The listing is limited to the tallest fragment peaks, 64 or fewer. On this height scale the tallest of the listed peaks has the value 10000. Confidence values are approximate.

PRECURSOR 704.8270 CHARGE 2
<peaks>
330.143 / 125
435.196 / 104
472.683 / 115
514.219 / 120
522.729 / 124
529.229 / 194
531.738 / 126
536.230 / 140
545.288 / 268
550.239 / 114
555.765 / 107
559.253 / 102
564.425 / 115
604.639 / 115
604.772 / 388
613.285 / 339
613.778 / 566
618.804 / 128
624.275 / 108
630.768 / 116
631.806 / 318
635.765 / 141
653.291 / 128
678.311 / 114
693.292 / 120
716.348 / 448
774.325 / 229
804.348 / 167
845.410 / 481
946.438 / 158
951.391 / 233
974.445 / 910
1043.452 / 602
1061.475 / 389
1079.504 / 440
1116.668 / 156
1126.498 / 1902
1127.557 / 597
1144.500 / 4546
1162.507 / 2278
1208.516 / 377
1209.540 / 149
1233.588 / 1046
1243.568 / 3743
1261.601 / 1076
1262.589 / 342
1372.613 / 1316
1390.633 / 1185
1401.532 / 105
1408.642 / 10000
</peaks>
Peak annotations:
693.292	y6
951.391	y9
1079.504	y10
1208.516	y11
604.772	y11(2+)
545.288	b5
716.348	b7
845.410	b8
974.445	b9
1061.475	b10
1162.507	b11
1261.601	b12
531.738	y10-NH3(2+)
1043.452	b10-H2O
522.729	b10-NH3(2+)
1144.500	b11-H2O
1243.568	b12-H2O
1408.642	prec
Matches:
* TVEKSGNEESTVE (0.99)
Molecular formula: C56H93N15O27
Monoisotopic mass: 1407.6365 Da
Precursor error: +2.1 ppm
Intensity explained: 71%
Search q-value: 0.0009
From protein: Protein CASC3 (casc-3, G5EDE4)
Location: 10-22
Taxon: Caenorhabditis elegans
Neutral mass: 1407.639 Da
Stretches of unproven order: T1-V2, G6-N7

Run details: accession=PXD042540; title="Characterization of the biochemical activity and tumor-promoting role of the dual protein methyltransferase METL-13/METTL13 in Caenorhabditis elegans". Taxonomy: Caenorhabditis elegans. Digestion: Glu-C.